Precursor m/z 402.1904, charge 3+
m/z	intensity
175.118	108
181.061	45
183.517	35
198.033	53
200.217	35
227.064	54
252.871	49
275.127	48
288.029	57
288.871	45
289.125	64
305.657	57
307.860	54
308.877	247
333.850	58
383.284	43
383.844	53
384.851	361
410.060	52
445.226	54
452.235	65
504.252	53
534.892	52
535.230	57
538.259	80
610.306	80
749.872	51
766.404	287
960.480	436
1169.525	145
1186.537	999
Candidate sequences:
- EDGHRPNSHR (99%)
Modified residues: none
Formula: C47H73N21O17
Calculated monoisotopic mass: 1203.5493 Da
Intensity explained: 32%
Bond coverage: 6 of 9
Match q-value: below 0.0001
Residues the ladder does not order: P6-H9
Explained peaks:
m/z 175.118: y1
m/z 610.306: y5
m/z 305.657: y5^2+
m/z 766.404: y6
m/z 452.235: y7^2+
m/z 960.480: y8
m/z 538.259: y9^2+
m/z 227.064: b2-18
m/z 289.125: b5-18^2+

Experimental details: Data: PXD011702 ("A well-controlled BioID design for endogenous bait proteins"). Source organism: Homo sapiens. HCT116 cells, doxorubicin 1 µM and biotin 50 µM for 24 h, RIPA lysis, streptavidin bead enrichment of biotinylated proteins, on-bead trypsin digestion, label-free LC-MS/MS on Q Exactive (HCD). Sample conditions: strain: HCT116; material: cells; treatment: doxorubicin and biotin; dose: doxorubicin 1 µM; biotin 50 µM; time: 24 h; medium: McCoy's 5A with dialyzed FBS; extract: streptavidin enrichment of biotinylated proteins. The enzyme used for digestion was trypsin. The data come from Q Exactive. Fragments with a clear isotope pattern were recalculated as singly charged ions.